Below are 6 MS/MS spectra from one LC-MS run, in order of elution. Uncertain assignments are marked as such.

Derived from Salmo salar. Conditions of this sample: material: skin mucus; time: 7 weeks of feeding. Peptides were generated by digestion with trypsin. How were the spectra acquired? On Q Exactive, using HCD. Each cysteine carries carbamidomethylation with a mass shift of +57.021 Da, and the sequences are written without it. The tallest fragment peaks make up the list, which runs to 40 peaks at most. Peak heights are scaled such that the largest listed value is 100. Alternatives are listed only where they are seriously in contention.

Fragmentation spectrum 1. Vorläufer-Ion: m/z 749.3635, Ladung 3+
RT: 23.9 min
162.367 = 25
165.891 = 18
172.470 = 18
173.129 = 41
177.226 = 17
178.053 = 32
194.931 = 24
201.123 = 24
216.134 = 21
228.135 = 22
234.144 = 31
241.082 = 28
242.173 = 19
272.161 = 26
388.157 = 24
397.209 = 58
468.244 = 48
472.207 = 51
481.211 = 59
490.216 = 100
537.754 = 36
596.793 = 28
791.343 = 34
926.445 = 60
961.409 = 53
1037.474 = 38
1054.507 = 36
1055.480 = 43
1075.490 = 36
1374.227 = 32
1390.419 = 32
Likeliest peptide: SLSHHNDTSLVQEESIAYSK via the M+1 peak
Estimated confidence: 90%
PTMs: none | Calculated monoisotopic mass: 2244.0659 Da | Backbone bonds with an ion: 8 of 19 | Source protein: Aerolysin-like protein (LOC106566390, A0ABM3CQM2) | Precursor neutral mass: 2245.069 Da (M+1 peak) | Order taken from the database: S1-L2, S3-D7, T8-S9, L10-V11, E13-I16, S19-K20
Peak annotations: y2 +SK = 234.14 | y3 +Y = 397.21 | y4 +A = 468.24 | y8 = 926.45 | y9 +Q = 1054.51 | b2 +SL = 201.12 | b7 = 791.34 | b9++ +TS = 490.22 | y2-H2O = 216.13 | y9-NH3 = 1037.47 | b9-H2O = 961.41 | b9-H2O++ = 481.21 | b10-NH3 = 1075.49 | b10-H2O++ = 537.75 | a2 = 173.13 | internal VQ = 228.14 | internal SIA = 272.16

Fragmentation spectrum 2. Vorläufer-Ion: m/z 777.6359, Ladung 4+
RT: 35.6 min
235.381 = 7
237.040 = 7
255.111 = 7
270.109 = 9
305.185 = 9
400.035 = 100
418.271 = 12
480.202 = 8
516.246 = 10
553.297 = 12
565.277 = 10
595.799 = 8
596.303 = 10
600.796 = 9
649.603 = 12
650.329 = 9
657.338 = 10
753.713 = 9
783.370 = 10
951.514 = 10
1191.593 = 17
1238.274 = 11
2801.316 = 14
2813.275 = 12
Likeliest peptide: KNTENDKEAVVANSTVEDGPGDGFTILSAK via the M+1 peak
Estimated confidence: 60%
Precursor neutral mass: 3106.514 Da (M+1 peak)
Peak annotations: y3 +SAK = 305.19 | y4 +L = 418.27 | y9 = 951.51 | y11++ +PG = 553.30 | b10++ = 565.28 | b12++ +VA = 650.33

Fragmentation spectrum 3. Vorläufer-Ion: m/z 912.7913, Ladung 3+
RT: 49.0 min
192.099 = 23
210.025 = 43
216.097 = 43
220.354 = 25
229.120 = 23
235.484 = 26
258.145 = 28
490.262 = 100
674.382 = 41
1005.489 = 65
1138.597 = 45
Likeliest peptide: ALASGALLGCSIDITSQADSEAITNQK via the M+2 peak
Estimated confidence: 60%
Precursor neutral mass: 2735.352 Da (M+2 peak)
Peak annotations: y4 = 490.26 | y6 +AI = 674.38 | y9 +DSE = 1005.49 | y2-NH3 = 258.15 | internal SQ = 216.10 | internal ID = 229.12

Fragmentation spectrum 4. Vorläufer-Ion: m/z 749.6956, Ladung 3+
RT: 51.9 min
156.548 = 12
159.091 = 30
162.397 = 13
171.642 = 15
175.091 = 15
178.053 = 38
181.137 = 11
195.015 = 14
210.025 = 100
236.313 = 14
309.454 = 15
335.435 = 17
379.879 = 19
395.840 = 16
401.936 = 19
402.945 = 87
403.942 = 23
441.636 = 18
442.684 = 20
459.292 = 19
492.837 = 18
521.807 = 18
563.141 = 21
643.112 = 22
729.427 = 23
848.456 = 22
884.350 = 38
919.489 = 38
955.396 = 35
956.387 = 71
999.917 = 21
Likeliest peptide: NTHCIEEALQMANQFAQLK via the M+1 peak
Estimated confidence: 90%
PTMs: only the fixed ones | Calculated monoisotopic mass: 2245.0620 Da | Backbone bonds with an ion: 5 of 18 | Source protein: Alanine--tRNA ligase (SYAC, B5X2C6) | Precursor neutral mass: 2246.065 Da (M+1 peak) | Order taken from the database: N1-E7, L9-M11, N13-F15, A16-K19
Peak annotations: y4 = 459.29 | y7 +NQF = 848.46 | y8 +A = 919.49 | b7 = 884.35 | b7++ = 442.68 | b8 +A = 955.40

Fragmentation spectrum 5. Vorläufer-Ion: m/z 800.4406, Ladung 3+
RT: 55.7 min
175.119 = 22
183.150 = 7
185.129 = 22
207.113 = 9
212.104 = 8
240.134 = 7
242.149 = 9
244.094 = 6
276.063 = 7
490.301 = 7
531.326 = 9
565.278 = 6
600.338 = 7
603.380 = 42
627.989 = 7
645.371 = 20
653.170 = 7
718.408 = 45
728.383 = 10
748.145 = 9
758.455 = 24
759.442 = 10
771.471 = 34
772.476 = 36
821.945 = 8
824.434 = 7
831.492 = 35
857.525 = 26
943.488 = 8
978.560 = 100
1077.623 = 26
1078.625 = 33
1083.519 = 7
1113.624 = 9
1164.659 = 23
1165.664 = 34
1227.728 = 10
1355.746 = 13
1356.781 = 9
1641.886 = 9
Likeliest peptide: IAGSDQAISAKELQQVLNGVLSR via the M+2 peak
Estimated confidence: 85%
PTMs: none | Calculated monoisotopic mass: 2396.3023 Da | Backbone bonds with an ion: 9 of 22 | Precursor neutral mass: 2398.300 Da (M+2 peak) | Order taken from the database: I1-A2, S4-K11, E12-L13, G19-S22
Peak annotations: y1 +R = 175.12 | y5 = 531.33 | y6 +N = 645.37 | y7 +L = 758.46 | y8 +V = 857.53 | y10 +QQ = 1113.62 | y12 +EL = 1355.75 | b2 +IA = 185.13 | b3 +G = 242.15

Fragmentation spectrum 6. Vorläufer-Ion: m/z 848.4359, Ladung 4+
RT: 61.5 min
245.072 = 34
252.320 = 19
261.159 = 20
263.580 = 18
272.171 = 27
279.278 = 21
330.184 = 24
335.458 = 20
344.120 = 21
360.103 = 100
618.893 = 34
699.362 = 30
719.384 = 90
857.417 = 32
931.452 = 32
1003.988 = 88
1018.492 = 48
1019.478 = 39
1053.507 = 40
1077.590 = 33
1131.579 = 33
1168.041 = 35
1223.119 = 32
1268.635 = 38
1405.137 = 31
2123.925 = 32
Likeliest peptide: VLDEDFIILNLVYETTDKHLSPDGQYVPR via the M+1 peak
Estimated confidence: 90%
PTMs: none | Calculated monoisotopic mass: 3388.7191 Da | Backbone bonds with an ion: 8 of 28 | Source protein: Anterior gradient-2-like protein 2 (LOC100136469, Q2V6Q7) | Precursor neutral mass: 3389.714 Da (M+1 peak) | Order taken from the database: V1-I8, L9-E14, T15-K18, P22-D23, G24-V27, P28-R29
Peak annotations: y2 +PR = 272.17 | y6 = 719.38 | y8 +PD = 931.45 | y9 +S = 1018.49 | y10 +L = 1131.58 | y11 +H = 1268.64 | y15++ = 857.42 | y21++ = 1223.12 | internal DED = 360.10